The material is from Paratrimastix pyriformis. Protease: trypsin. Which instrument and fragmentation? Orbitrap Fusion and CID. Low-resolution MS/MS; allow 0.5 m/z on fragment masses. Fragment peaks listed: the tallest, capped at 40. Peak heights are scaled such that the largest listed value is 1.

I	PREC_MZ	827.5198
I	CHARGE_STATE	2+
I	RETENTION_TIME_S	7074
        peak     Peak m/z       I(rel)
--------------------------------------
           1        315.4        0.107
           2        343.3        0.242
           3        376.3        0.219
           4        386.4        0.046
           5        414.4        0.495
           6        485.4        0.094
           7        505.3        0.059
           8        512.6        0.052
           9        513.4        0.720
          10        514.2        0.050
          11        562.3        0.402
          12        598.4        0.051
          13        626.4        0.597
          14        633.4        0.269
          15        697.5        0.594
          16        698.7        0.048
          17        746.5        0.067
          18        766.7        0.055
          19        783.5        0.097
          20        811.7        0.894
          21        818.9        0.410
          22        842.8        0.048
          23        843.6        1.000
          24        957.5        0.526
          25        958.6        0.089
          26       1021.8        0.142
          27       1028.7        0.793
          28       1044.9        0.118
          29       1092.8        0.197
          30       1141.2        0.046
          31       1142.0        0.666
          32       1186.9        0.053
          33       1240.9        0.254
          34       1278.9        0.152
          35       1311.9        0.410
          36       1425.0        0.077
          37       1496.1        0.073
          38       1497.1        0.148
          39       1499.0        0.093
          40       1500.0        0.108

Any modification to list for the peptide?
Yes. Modification entry: a TMT 6/10/11-plex tag on the N-terminus and a TMT 6/10/11-plex tag on K12.

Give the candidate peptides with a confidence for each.
[TMT6plex]-IAVIANPLAGEK[TMT6plex]
ID confidence: 99%

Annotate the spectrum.
- 315.4: a1
- 343.3: b1
- 376.3: y1
- 386.4: a2
- 414.4: b2
- 485.4: a3
- 505.3: y2
- 513.4: b3
- 514.2: b3+i
- 562.3: y3
- 598.4: a4
- 626.4: b4
- 633.4: y4
- 697.5: b5
- 698.7: b5+i
- 746.5: y5
- 811.7: b6
- 818.9: prec-H2O(2+)
- 843.6: y6
- 957.5: y7
- 958.6: y7+i
- 1021.8: b8
- 1028.7: y8
- 1092.8: b9
- 1142.0: y9
- 1240.9: y10
- 1278.9: b11
- 1311.9: y11